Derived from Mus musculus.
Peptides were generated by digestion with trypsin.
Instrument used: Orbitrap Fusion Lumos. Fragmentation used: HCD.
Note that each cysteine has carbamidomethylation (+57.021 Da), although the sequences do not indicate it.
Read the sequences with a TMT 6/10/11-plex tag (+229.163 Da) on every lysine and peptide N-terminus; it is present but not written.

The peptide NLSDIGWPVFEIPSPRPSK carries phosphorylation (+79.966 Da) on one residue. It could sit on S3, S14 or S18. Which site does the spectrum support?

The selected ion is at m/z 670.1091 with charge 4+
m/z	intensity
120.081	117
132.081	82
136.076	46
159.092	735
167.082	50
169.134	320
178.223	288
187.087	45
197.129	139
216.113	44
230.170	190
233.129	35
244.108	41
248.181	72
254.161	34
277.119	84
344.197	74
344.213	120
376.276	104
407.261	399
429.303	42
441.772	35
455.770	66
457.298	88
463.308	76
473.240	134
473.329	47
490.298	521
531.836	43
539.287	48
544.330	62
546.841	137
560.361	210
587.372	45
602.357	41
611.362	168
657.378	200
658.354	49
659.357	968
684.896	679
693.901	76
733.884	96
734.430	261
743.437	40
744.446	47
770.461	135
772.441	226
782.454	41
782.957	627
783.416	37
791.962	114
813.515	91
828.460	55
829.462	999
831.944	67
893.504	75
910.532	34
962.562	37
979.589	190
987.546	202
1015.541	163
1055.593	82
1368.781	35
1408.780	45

Localization to S14 is in line with y(5)++ at 407.261, y(3)+ at 560.361 and y(5)+ at 813.515; localization to S18 is not. What is seen for b(4)+ at 659.357, b(5)+ at 772.441 and b(6)+ at 829.462 fits S14 and does not fit S3. Modification site S14, peptide NLSDIGWPVFEIPS(+79.97)PRPSK.

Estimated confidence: confident, 99%
Peaks accounted for: 120.081 immonium F | 159.092 immonium W | 169.134 int(PV-CO) | 197.129 int(PV) | 216.113 int(GW-CO) | 230.170 cleaved tag | 244.108 int(GW) | 254.161 int(PR) | 277.119 int(FE) | 344.197 int(PVF) | 344.213 b(1)+ | 376.276 y(1)+ | 407.261 y(5)++ | 429.303 a(2)+ | 441.772 y(6)-H3PO4++ | 457.298 b(2)+ | 463.308 y(2)+ | 473.240 int(PVFE) | 490.298 y(7)-H3PO4++ | 539.287 y(7)++ | 544.330 b(3)+ | 546.841 y(8)-H3PO4++ | 560.361 y(3)+ | 611.362 y(9)-H3PO4++ | 659.357 b(4)+ | 684.896 y(10)-H3PO4++ | 733.884 y(10)++ | 734.430 y(11)-H3PO4++ | 744.446 a(5)+ | 772.441 b(5)+ | 782.957 y(12)-H3PO4++ | 783.416 y(11)++ | 813.515 y(5)+ | 829.462 b(6)+ | 831.944 y(12)++ | 979.589 y(7)-H3PO4+ | 987.546 a(7)+ | 1015.541 b(7)+ | 1368.781 y(10)-H3PO4+